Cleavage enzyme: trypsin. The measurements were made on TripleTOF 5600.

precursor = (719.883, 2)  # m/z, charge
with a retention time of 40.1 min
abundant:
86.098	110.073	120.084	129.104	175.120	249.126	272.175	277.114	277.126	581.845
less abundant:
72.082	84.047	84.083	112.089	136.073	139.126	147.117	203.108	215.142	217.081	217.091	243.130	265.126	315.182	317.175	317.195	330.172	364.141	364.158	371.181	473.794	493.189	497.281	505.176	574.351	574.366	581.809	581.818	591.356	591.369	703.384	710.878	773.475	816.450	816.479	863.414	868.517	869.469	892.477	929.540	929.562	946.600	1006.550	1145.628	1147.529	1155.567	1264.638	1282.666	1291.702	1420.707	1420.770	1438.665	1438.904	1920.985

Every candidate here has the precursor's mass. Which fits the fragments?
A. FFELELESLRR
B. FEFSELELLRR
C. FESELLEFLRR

Final answer: C, FESELLEFLRR.

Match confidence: secure
Matched peaks:
86.098 Imm-L/I
175.120 y1
249.126 a2
277.114 b2
473.794 y7++
493.189 b4
574.351 y4-NH3
591.369 y4
703.384 y5-NH3
710.878 p-H2O++
816.479 y6-NH3
929.562 y7-NH3
946.600 y7
1145.628 y9-NH3
1264.638 b10
1291.702 y10